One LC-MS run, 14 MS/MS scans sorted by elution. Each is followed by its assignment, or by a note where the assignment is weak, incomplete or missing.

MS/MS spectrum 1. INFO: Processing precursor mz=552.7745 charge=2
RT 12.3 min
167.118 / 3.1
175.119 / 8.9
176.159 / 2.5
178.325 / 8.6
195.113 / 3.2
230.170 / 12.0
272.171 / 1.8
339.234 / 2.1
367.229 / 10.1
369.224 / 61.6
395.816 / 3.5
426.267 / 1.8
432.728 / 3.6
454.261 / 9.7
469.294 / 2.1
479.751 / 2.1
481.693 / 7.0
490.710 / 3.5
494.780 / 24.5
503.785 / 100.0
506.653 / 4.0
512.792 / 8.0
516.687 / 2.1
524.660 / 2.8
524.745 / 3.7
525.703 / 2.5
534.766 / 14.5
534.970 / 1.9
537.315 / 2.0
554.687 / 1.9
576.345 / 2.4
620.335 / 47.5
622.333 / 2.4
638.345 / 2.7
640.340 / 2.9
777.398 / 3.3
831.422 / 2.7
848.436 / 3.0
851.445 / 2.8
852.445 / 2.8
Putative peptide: unassigned

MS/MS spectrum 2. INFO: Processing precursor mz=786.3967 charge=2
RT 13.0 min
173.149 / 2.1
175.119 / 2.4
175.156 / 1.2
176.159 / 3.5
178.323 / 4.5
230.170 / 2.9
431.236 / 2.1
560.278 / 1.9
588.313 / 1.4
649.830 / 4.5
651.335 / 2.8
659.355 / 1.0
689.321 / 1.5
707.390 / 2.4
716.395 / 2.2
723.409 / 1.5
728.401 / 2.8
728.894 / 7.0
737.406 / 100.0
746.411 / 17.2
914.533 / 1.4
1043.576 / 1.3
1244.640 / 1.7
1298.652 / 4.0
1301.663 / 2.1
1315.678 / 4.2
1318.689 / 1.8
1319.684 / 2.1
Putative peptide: [TMT6plex]-S[Phospho]K[TMT6plex]EEEQQR (strong)
Explained intensity: 63% | Backbone bonds with an ion: 5 of 7
Assigned peaks:
y(1) 175.119
tag ion 230.170
y(3) 431.236
y(4) 560.278
y(7)²⁺ 588.313
y(5) 689.321
precursor-H3PO4²⁺ 737.406
b(4)-H3PO4 914.533
b(5)-H3PO4 1043.576

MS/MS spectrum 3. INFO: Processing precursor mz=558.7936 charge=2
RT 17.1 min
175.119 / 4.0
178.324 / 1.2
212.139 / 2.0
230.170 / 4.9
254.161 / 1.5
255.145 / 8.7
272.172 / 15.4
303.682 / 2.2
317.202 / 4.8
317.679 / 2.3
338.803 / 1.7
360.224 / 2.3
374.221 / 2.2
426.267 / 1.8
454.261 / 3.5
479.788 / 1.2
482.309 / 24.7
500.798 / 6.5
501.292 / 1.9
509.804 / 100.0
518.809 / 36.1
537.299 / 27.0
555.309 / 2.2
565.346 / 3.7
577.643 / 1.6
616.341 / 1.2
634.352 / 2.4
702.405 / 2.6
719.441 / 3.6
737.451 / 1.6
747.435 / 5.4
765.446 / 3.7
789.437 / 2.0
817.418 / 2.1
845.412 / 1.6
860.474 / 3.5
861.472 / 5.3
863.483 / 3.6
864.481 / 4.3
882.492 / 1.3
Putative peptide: [TMT6plex]-SHT[Phospho]PIPR (strong)
Explained intensity: 71% | Backbone bonds with an ion: 5 of 6 | From protein: Myozenin-3 (Myoz3, Q8R4E4)
Assigned peaks:
y(1) 175.119
tag ion 230.170
y(2)-H2O 254.161
y(2)-NH3 255.145
y(2) 272.172
b(1) 317.202
b(4)-H3PO4²⁺ 317.679
b(5)-H3PO4²⁺ 374.221
a(2) 426.267
b(2) 454.261
y(4) 482.309
precursor-H3PO4²⁺ 509.804
b(3)-H3PO4 537.299
y(5)-H3PO4 565.346
b(4)-H3PO4 634.352
y(6)-H3PO4 702.405
b(5)-H3PO4 747.435
a(5) 817.418
b(5) 845.412

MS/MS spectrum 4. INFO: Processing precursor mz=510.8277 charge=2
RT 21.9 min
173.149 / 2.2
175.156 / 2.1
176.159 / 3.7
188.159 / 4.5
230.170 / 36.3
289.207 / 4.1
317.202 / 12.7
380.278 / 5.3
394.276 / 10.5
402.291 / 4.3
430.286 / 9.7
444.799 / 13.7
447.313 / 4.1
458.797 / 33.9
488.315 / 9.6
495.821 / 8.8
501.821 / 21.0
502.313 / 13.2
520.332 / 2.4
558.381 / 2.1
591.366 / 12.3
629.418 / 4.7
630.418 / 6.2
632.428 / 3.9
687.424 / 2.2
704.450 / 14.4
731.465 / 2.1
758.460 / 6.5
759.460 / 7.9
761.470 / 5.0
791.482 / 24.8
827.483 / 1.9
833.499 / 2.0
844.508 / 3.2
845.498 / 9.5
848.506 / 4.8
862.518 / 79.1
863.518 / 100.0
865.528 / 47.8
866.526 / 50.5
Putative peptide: unidentified

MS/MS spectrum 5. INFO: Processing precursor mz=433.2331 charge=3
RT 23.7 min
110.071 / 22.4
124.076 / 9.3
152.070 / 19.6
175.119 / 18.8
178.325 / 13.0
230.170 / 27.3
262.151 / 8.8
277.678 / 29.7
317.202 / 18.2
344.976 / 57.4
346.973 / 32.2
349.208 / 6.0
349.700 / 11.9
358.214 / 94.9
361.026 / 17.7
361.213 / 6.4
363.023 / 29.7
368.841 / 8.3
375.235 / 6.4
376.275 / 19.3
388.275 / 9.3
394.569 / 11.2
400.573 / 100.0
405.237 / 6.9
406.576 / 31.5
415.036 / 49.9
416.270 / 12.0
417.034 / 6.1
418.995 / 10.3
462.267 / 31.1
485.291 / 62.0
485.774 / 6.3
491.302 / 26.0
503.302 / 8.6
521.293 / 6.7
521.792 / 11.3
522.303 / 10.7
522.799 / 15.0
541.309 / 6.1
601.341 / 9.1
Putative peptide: [TMT6plex]-SVS[Phospho]PRSLSR (strong)
Explained intensity: 48% | Backbone bonds with an ion: 7 of 8 | From protein: Titin (Ttn, A2ASS6)
Assigned peaks:
y(1) 175.119
tag ion 230.170
y(2) 262.151
b(1) 317.202
y(6)-H2O²⁺ 349.208
y(6)-NH3²⁺ 349.700
y(6)²⁺ 358.214
y(3) 375.235
a(2) 388.275
precursor-H3PO4³⁺ 400.573
b(2) 416.270
y(4) 462.267
b(3)-H3PO4 485.291
int. PRSLS 541.309
y(5)-NH3 601.341

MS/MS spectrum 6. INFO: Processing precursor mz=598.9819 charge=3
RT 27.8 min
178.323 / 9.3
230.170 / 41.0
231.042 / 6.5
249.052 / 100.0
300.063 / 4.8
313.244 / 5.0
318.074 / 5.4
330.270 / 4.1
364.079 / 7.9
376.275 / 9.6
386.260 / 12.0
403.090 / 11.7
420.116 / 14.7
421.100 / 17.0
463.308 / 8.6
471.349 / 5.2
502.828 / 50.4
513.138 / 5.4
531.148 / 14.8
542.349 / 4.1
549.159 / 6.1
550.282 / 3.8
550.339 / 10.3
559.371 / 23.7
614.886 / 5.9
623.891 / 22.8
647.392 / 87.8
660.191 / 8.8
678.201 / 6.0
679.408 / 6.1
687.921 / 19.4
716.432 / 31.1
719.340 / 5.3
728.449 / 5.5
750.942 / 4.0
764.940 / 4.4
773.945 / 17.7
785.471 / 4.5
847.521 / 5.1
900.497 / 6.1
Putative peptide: unidentified

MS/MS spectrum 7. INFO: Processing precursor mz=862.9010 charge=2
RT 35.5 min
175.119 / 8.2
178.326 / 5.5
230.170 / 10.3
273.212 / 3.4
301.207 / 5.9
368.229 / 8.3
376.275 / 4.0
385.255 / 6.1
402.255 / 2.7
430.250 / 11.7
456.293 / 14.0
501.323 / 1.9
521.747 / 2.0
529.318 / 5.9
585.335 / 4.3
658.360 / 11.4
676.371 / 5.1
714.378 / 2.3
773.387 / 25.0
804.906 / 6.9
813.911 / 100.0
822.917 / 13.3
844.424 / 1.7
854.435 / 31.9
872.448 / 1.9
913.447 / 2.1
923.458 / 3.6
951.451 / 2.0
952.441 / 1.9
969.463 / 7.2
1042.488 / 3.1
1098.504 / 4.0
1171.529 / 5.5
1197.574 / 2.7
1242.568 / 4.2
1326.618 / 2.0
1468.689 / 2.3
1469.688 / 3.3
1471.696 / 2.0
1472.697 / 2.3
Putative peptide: no confident match

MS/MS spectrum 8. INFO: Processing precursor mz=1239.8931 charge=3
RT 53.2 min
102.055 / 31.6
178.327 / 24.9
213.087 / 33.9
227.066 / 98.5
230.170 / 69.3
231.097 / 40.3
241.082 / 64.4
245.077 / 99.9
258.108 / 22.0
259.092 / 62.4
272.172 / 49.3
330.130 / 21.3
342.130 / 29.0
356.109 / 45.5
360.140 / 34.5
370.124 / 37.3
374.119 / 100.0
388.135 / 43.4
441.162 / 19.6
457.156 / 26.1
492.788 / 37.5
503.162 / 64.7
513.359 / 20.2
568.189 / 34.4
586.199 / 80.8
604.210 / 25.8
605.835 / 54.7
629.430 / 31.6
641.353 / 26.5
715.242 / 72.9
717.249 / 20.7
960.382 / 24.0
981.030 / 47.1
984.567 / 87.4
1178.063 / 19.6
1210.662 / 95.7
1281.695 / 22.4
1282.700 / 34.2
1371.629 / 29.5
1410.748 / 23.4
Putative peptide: no confident match

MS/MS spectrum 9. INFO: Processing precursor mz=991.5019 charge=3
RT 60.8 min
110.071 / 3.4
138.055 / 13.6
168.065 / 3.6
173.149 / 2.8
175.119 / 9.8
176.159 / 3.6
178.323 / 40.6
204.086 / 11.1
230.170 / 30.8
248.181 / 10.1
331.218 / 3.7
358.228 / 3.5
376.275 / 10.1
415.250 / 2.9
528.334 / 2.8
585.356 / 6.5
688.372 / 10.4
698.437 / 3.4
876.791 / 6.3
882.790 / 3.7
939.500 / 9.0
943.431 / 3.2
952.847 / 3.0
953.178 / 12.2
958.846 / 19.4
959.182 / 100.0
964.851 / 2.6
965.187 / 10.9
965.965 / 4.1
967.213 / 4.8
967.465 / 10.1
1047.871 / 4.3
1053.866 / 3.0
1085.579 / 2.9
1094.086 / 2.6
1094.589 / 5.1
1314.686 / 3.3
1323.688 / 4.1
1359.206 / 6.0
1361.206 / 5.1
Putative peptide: unidentified

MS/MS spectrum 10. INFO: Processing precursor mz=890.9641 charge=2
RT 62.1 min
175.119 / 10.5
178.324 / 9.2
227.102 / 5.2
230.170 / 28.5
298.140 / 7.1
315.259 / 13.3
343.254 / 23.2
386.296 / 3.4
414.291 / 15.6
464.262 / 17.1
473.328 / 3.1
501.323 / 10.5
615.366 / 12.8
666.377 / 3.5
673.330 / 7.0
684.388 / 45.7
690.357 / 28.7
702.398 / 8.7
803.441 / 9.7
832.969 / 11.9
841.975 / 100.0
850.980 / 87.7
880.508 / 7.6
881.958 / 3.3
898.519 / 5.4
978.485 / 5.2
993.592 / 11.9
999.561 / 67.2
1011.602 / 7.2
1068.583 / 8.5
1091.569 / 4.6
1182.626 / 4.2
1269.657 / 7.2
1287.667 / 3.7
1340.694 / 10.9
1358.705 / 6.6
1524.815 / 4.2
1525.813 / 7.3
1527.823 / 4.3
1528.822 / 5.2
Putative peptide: no reliable match

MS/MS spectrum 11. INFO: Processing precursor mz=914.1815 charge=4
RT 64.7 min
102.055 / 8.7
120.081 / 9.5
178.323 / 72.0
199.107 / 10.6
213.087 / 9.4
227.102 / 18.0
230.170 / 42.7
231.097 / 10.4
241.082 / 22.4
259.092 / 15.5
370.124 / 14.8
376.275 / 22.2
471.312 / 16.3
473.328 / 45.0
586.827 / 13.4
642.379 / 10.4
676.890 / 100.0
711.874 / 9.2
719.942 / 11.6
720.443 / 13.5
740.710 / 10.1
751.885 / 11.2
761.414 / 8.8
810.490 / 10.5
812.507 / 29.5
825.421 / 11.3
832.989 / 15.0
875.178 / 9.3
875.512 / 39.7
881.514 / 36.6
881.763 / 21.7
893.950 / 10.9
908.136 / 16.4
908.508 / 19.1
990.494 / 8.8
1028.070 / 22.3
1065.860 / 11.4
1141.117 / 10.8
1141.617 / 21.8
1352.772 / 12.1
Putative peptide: no confident match

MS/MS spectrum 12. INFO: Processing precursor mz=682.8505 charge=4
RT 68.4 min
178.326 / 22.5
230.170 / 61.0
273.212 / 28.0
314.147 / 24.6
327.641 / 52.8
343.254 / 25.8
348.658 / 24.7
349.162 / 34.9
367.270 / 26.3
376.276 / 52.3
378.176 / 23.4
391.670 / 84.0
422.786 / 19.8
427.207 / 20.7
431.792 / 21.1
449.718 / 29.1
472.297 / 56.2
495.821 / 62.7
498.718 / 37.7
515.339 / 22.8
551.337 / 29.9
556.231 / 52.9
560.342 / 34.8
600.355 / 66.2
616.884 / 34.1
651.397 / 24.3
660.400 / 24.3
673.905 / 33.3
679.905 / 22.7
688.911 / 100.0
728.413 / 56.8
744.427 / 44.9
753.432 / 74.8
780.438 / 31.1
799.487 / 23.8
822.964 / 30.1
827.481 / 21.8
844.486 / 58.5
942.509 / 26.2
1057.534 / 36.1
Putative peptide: unidentified

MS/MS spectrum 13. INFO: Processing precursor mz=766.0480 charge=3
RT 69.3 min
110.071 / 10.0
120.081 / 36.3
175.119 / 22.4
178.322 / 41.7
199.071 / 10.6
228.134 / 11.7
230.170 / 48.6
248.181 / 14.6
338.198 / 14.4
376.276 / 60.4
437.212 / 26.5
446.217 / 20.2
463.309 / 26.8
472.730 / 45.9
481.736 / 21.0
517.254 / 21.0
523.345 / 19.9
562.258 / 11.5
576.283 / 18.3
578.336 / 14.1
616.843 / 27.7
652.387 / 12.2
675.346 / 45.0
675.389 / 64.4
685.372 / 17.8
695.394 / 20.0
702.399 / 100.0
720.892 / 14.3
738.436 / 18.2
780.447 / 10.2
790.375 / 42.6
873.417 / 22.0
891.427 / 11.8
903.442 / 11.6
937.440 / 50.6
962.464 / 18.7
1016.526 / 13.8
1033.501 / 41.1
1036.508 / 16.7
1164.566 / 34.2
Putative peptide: no confident match

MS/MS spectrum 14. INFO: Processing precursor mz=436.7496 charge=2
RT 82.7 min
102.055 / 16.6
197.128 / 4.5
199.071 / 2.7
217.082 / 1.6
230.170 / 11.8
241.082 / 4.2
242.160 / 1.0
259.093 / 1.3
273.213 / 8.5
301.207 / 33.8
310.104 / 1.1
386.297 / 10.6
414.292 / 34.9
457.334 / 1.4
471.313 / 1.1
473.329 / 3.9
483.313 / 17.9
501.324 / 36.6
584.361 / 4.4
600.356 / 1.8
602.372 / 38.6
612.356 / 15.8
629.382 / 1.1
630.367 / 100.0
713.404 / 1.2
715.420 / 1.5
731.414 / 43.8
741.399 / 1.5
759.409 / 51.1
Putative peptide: unidentified

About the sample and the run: organism=Mus musculus. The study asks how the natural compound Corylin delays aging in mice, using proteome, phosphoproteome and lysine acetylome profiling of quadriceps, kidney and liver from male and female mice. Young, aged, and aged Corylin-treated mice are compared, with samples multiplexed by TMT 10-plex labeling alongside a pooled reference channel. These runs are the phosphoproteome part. The sample: strain: C57BL/6J; material: quadriceps muscle; extract: TiO2 phosphopeptide enrichment (acetyl-lysine flow-through); sex: male; mixed groups: young, aged, aged + Corylin, pooled reference. Digested with trypsin. MS instrument: Orbitrap Fusion Lumos.